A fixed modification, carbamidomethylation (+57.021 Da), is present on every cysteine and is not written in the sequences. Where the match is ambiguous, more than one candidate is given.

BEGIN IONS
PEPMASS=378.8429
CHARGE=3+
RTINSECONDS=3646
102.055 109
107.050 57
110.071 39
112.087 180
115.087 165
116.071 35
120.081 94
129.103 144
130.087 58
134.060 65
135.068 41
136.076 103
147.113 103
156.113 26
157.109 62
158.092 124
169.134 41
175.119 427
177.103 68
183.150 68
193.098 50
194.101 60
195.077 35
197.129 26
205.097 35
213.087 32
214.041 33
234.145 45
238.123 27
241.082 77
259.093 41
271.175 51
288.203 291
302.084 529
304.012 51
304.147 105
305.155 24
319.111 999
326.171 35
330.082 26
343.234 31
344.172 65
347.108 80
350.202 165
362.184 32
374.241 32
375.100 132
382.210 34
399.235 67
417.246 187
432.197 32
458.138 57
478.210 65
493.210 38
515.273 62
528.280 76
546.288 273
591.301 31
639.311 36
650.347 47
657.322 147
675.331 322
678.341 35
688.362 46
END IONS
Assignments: y1-H2O at 129.103; y1 at 147.113; imm. Y at 136.076; imm. F at 120.081; y1-NH3 at 130.087; y2 at 234.145; b5 at 639.311
Proposed peptide: QSLYFDM[+15.9949]SK
Assignment confidence: high
Runners-up: none close
Elemental formula: C50H75N11O17S
Calculated mass: 1133.5063 Da
Precursor mass error: +0.5 ppm
Share of listed intensity explained: 9%
Cleavages seen: 3 of 8
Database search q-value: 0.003
Observed mass: 1133.507 Da
Stretches of unproven order: Q1-F5, D6-M7

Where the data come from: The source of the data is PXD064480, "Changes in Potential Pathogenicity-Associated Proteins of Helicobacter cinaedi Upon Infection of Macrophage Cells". Sample: Helicobacter cinaedi CCUG 18818 = ATCC BAA-847. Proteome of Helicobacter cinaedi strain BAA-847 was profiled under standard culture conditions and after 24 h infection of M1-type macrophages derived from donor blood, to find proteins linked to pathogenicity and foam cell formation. Sample details: strain: ATCC BAA-847. Cleavage enzyme: trypsin. Spectra were acquired on Q Exactive HF.